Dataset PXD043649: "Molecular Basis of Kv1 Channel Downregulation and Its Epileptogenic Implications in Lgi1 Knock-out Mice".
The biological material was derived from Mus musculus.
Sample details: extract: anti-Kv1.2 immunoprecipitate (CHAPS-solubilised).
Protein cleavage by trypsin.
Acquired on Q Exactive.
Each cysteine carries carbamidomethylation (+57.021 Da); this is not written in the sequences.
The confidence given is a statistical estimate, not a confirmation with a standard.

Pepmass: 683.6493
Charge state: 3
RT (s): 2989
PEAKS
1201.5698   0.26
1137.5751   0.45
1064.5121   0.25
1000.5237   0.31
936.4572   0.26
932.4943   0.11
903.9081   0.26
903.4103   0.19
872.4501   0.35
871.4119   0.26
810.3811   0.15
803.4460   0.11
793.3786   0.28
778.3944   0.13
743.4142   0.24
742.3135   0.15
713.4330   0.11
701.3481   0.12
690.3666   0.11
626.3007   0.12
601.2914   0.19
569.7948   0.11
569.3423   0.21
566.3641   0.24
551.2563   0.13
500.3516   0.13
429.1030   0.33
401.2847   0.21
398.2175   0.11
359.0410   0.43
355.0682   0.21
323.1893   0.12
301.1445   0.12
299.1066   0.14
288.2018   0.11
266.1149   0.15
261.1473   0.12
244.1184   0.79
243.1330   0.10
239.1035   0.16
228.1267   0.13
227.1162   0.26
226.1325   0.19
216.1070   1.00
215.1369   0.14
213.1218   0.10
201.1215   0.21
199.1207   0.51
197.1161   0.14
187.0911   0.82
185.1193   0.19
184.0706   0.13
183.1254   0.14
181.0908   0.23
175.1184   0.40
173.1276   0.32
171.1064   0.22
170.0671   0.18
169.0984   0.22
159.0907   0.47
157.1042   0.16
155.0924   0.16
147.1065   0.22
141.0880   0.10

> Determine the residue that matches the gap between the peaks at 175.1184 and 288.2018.
The step is 113.0834; leucine or isoleucine (L/I) has residue mass 113.0841 and matches it.

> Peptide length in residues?
17 residues.

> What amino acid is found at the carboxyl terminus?
Arginine, symbol R.

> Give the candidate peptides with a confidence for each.
GWGEGDFVHQCM[+15.9949]EVLLR (prob. 0.99)

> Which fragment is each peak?
175.1184 → y1
288.2018 → y2
401.2847 → y3
500.3516 → y4
936.4572 → y7
1064.5121 → y8
1201.5698 → y9
601.2914 → y9++
810.3811 → y13++
903.4103 → y15++
1000.5237 → y8-CH4SO
1137.5751 → y9-CH4SO
871.4119 → y15-CH4SO++
159.0907 → imm W
903.9081 → y15++ M+1

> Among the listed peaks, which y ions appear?
y1, y2, y3, y4, y7, y8, y9, y13 and y15.

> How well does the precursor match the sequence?
The m/z should be 683.6487 in theory, so the error is +0.8 ppm.

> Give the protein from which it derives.
EPM2A-interacting protein 1 (Epm2aip1, Q8VEH5), residues 115 to 131.

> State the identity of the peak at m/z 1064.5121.
Ion y8 is the peak at m/z 1064.5121: the last 8 residues (QCMEVLLR), charge 1+.